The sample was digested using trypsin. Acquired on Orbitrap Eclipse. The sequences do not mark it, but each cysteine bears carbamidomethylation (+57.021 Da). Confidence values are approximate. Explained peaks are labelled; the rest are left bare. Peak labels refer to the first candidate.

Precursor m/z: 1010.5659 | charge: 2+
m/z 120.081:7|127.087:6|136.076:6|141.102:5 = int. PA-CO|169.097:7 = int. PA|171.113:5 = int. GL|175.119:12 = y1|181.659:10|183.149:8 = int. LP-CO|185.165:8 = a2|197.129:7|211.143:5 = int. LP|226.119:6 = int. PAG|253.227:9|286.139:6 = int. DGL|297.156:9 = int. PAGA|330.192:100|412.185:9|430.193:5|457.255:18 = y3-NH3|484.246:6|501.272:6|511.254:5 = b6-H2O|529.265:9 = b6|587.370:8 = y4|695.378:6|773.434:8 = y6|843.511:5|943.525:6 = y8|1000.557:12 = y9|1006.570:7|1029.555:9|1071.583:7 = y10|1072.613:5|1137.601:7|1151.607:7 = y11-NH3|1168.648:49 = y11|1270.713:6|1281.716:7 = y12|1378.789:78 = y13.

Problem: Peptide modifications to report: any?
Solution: No modification to report.

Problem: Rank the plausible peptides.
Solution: IVGSDGLPLPAGAVGEIWLR (very strong)